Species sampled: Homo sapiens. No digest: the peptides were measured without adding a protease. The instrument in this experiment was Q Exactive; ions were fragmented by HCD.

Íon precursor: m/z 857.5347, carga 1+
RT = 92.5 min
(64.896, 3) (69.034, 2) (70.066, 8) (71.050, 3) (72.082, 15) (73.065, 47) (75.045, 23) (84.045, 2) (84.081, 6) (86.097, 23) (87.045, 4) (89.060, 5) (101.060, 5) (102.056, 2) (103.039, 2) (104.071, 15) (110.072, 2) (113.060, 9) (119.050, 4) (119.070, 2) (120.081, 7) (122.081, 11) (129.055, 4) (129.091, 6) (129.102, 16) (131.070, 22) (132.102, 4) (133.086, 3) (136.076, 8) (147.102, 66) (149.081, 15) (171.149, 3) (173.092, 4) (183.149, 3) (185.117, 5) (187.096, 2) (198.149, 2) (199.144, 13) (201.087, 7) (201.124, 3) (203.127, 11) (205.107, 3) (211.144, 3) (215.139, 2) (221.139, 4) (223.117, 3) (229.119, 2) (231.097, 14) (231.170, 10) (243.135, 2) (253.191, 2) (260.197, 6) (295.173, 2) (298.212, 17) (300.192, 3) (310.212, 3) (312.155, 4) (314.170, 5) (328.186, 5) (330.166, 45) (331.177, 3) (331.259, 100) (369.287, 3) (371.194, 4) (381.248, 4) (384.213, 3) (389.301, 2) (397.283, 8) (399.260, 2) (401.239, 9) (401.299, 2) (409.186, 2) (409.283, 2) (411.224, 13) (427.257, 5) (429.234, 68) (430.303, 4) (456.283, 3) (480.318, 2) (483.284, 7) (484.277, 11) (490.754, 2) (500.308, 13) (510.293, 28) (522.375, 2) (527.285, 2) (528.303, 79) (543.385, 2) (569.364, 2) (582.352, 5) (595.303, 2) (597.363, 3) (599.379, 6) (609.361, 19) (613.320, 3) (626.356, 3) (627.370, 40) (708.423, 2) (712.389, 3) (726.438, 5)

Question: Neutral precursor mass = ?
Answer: By the relation M = (m/z − 1.00728) × 1, M is 856.527 Da.

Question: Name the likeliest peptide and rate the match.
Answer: TEVVVVVL, 99%

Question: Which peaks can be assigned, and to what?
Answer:
ion	m/z
b5	528.303
b4	429.234
b3	330.166
b6	627.370
b5-H2O	510.293
imm. L/I	86.097
b6-H2O	609.361
int VVV	298.212
imm. V	72.082
b2	231.097
b4-H2O	411.224
a5	500.308
y2	231.170
a4	401.239
int VVVV	397.283
a6	599.379
int EVVV	427.257
b7	726.438
int EVV	328.186
y1	132.102
imm. E-H2O	84.045
imm. E	102.056
b7-H2O	708.423

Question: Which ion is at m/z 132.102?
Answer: Ion y1 is the peak at m/z 132.102: the last residue (L), charge 1+.

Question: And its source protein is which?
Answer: Tetraspanin-3 (TSPAN3, O60637), residues 96 to 103.

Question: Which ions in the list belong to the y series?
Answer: y1 and y2.

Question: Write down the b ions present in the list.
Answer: b2, b3, b4, b5, b6 and b7.